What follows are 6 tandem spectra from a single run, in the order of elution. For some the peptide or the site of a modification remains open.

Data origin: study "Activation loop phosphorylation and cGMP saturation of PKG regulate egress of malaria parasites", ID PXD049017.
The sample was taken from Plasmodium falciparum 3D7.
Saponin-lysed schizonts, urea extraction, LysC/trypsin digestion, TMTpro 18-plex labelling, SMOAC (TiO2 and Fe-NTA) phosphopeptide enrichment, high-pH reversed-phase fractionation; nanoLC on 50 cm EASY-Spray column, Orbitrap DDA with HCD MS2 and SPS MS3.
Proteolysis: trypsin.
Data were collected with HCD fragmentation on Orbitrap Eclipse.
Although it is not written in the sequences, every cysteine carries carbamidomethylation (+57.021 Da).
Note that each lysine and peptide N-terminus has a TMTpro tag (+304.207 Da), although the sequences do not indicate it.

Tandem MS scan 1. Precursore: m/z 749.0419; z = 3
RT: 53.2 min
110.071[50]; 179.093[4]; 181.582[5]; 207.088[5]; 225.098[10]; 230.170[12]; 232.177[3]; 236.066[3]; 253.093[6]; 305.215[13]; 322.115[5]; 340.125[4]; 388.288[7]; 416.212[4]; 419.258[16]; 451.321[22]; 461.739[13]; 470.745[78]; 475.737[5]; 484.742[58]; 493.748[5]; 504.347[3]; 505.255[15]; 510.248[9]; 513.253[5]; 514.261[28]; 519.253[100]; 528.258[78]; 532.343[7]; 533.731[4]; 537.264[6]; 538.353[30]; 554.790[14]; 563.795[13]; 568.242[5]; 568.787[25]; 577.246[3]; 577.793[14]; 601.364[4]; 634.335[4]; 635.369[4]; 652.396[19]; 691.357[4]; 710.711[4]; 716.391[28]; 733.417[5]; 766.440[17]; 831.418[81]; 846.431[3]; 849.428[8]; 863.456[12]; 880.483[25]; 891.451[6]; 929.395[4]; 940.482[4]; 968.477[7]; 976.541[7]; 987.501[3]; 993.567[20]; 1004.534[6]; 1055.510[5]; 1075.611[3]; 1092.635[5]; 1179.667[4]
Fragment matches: 451.321: y1; 538.353: y2; 652.396: y3; 766.440: y4; 880.483: y5; 993.567: y6; 1092.635: y7; 1179.667: y8; 419.258: b1; 532.343: b2; 929.395: b5; 533.731: b6^2+; 577.246: b7^2+; 635.369: y3-NH3; 863.456: y5-NH3; 976.541: y6-NH3; 1075.611: y7-NH3; 601.364: b3-H3PO4; 831.418: b5-H3PO4; 968.477: b6-H3PO4; 484.742: b6-H3PO4^2+; 1055.510: b7-H3PO4; 528.258: b7-H3PO4^2+; 568.242: b7-H2O^2+; 577.793: b8-H3PO4^2+; 634.335: b9-H3PO4^2+; 691.357: b10-H3PO4^2+; 504.347: a2; 207.088: int. HS-H2O; 225.098: int. HS; 253.093: int. DH; 322.115: int. DHS-H2O; 340.125: int. DHS; 110.071: immonium H; 305.215: cleaved tag
Candidates:
* NIS[Phospho]DDHSVLNNNSK - 99%
Theoretical neutral mass: 2244.1033 Da | Precursor mass error: +0.3 ppm | Bonds covered: 11 of 13 | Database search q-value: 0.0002 | Protein's organism: Plasmodium falciparum

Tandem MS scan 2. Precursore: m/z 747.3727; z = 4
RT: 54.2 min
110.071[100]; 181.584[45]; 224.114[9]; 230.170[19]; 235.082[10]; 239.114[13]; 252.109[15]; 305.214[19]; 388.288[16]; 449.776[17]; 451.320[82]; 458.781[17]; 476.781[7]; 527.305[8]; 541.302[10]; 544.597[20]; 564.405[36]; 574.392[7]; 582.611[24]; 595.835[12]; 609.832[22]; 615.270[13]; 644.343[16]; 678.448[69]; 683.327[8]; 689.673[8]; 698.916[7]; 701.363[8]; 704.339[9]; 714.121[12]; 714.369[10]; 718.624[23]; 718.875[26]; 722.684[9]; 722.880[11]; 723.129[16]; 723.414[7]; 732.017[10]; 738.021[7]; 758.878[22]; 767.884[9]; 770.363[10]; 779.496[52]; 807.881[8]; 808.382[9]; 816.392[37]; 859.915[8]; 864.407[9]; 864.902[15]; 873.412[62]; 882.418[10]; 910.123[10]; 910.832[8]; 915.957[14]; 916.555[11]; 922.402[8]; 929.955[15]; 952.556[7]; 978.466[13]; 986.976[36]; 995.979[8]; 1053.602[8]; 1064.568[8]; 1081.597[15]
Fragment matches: 451.320: y1; 564.405: y2; 678.448: y3; 779.496: y4; 916.555: y5; 458.781: y5^2+; 1081.597: b6; 541.302: b6^2+; 609.832: b7^2+; 922.402: b12^2+; 615.270: b12^3+; 449.776: y5-H2O^2+; 1064.568: b6-NH3; 644.343: b8-H3PO4^2+; 701.363: b9-H3PO4^2+; 758.878: b10-H3PO4^2+; 816.392: b11-H3PO4^2+; 873.412: b12-H3PO4^2+; 929.955: b13-H3PO4^2+; 986.976: b14-H3PO4^2+; 1053.602: a6; 722.880: parent-H3PO4^4+; 224.114: int. NH-CO; 239.114: int. TH; 252.109: int. NH; 110.071: immonium H; 305.214: cleaved tag; 723.129: parent-H3PO4^4+ isotope
Candidates:
* LRENYTHS[Phospho]NDDNINHTNIK - 99%
Theoretical neutral mass: 2985.4591 Da | Precursor mass error: +0.9 ppm | Bonds covered: 8 of 18 | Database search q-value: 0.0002 | Protein's organism: Plasmodium falciparum

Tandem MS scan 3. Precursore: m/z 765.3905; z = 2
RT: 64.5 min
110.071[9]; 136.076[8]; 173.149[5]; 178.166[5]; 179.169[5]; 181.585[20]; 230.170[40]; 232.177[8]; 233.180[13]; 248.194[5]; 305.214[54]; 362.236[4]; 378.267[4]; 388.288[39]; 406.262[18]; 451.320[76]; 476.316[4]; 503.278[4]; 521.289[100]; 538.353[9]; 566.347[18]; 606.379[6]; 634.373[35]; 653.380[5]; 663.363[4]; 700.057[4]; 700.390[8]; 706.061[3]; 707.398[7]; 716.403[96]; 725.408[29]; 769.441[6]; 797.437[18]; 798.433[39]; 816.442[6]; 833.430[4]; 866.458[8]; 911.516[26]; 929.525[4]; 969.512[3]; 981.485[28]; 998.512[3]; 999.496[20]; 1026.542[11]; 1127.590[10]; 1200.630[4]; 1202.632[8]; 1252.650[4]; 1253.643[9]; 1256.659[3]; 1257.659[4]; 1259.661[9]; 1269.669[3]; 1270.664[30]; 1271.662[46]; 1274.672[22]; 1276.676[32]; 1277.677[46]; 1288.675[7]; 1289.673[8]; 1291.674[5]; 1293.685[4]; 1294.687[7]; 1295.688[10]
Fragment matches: 451.320: y1; 566.347: y2; 406.262: b1; 521.289: b2; 634.373: b3; 797.437: b4; 798.433: y4-H3PO4; 911.516: y5-H3PO4; 1026.542: y6-H3PO4; 503.278: b2-H2O; 866.458: b5-H3PO4; 981.485: b6-H3PO4; 378.267: a1; 606.379: a3; 769.441: a4; 716.403: parent-H3PO4^2+; 136.076: immonium Y; 305.214: cleaved tag
Candidates:
* TDIYS[Phospho]DK - 99%
Theoretical neutral mass: 1528.7671 Da | Precursor mass error: -0.5 ppm | Bonds covered: 6 of 6 | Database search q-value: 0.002 | Protein's organism: Plasmodium falciparum

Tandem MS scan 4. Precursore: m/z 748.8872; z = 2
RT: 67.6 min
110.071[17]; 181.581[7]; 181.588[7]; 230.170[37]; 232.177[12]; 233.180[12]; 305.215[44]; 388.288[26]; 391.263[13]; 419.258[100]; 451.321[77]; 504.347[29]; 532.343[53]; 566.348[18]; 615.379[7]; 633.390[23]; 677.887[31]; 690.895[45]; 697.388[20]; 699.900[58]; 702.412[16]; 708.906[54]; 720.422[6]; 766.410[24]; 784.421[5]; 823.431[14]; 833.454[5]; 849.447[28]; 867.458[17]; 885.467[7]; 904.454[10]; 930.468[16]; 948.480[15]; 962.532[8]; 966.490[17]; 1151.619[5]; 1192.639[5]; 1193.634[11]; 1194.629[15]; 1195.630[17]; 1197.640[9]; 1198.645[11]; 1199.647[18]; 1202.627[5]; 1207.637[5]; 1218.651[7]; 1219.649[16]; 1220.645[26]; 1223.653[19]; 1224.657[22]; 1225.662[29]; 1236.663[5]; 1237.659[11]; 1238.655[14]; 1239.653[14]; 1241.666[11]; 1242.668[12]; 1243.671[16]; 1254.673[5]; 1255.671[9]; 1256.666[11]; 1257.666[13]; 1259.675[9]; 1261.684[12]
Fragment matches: 451.321: y1; 566.348: y2; 697.388: y3; 419.258: b1; 532.343: b2; 633.390: b3; 766.410: y4-H3PO4; 867.458: y5-H3PO4; 615.379: b3-H2O; 702.412: b4-H3PO4; 833.454: b5-H3PO4; 948.480: b6-H3PO4; 391.263: a1; 504.347: a2; 699.900: parent-H3PO4^2+; 305.215: cleaved tag
Candidates:
* NITS[Phospho]MDK - 95%
Theoretical neutral mass: 1495.7603 Da | Precursor mass error: -0.3 ppm | Bonds covered: 6 of 6 | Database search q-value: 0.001 | Protein's organism: Plasmodium falciparum

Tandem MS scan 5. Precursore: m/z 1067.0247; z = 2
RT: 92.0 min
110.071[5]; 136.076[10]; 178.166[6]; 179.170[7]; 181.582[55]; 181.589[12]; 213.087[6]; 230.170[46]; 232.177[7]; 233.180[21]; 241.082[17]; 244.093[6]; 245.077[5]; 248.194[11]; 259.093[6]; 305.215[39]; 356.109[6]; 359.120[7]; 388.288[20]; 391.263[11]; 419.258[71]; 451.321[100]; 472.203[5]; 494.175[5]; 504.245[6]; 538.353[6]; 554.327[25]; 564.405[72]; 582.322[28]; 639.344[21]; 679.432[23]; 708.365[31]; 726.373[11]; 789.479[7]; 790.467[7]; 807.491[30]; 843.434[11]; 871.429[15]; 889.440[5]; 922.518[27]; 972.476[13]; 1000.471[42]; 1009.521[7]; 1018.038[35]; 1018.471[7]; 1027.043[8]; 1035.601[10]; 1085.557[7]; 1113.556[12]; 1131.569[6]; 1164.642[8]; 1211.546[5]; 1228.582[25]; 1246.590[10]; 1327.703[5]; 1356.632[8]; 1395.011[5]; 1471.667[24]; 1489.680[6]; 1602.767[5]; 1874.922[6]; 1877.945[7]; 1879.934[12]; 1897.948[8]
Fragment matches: 451.321: y1; 564.405: y2; 679.432: y3; 807.491: y4; 922.518: y5; 1035.601: y6; 1164.642: y7; 1327.703: y8; 419.258: b1; 582.322: b2; 639.344: b3; 789.479: y4-H2O; 790.467: y4-NH3; 708.365: b4-H3PO4; 871.429: b5-H3PO4; 1000.471: b6-H3PO4; 1113.556: b7-H3PO4; 1228.582: b8-H3PO4; 1356.632: b9-H3PO4; 1471.667: b10-H3PO4; 391.263: a1; 554.327: a2; 1018.038: parent-H3PO4^2+; 244.093: int. DQ; 359.120: int. DQD; 472.203: int. IDQD; 136.076: immonium Y; 305.215: cleaved tag
Candidates:
* NYGS[Phospho]YEIDQDIK - 99%
Theoretical neutral mass: 2132.0324 Da | Precursor mass error: +1.1 ppm | Bonds covered: 11 of 11 | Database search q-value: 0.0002 | Protein's organism: Plasmodium falciparum

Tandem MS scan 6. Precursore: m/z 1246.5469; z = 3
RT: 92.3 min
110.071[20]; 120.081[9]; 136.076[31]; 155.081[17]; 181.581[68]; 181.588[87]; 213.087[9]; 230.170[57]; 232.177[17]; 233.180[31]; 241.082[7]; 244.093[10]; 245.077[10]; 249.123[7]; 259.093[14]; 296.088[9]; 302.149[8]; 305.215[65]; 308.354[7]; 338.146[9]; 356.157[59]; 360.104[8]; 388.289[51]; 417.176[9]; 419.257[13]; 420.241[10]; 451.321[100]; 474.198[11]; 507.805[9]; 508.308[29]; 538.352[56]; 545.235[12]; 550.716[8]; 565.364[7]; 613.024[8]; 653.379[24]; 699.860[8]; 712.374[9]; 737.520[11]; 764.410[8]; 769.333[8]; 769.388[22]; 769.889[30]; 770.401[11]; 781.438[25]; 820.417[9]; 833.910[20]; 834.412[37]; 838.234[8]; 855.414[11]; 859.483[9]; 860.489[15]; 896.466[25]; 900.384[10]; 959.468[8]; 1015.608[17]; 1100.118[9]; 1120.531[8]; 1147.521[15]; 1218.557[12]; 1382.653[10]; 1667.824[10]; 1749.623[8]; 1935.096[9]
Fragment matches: 451.321: y1; 538.352: y2; 653.379: y3; 781.438: y4; 896.466: y5; 737.520: b1; 1015.608: b3; 508.308: b3^2+; 769.388: b7^2+; 833.910: b8^2+; 764.410: y4-NH3; 360.104: int. EDD; 136.076: immonium Y; 305.215: cleaved tag; 769.889: b7^2+ isotope; 834.412: b8^2+ isotope
Candidates:
* KYDYEDDEIES[Phospho]DYDDEEDQDSK - 55%
* KYDYEDDEIESDY[Phospho]DDEEDQDSK - 35%
Localization is not certain.
Protein's organism: Plasmodium falciparum